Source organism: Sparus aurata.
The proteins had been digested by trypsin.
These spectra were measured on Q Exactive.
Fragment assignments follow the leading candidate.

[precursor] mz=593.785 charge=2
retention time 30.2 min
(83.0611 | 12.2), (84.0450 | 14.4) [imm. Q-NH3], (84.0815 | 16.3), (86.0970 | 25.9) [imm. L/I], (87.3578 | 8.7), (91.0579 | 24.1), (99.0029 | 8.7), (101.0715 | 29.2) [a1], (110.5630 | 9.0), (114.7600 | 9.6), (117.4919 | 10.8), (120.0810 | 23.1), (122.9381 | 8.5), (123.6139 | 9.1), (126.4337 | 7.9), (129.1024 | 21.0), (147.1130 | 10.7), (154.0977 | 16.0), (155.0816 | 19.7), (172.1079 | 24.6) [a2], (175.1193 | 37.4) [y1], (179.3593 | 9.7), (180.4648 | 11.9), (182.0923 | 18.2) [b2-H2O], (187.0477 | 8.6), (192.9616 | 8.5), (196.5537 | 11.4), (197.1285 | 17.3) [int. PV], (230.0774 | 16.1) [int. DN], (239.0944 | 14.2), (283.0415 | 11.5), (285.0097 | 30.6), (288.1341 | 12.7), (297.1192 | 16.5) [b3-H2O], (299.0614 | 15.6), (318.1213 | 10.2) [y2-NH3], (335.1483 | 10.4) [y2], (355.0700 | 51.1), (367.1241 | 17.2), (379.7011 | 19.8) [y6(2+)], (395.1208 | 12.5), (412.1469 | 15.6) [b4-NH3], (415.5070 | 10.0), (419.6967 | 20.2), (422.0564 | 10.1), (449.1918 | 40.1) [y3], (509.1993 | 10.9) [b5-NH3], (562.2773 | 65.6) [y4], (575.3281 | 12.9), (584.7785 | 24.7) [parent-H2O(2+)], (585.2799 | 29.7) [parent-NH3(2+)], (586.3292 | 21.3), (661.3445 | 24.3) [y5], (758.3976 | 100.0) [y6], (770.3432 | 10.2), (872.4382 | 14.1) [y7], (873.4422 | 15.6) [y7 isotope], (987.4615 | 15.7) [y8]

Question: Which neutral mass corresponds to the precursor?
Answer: 1185.555 Da; that is (m/z − 1.00728) times 2.

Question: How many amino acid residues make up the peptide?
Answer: It has 10 residues.

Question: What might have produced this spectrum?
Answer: QADNPVLNC(cam)R
Match confidence: firm, 99%

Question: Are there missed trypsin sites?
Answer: No missed cleavages.

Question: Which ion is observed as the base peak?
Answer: The peak at m/z 758.3976 is y6: the last 6 residues (PVLNCR), charge 1+.

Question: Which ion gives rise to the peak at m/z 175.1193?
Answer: Ion: y1. m/z: 175.1193. Corresponds to the last residue (R), charge 1+.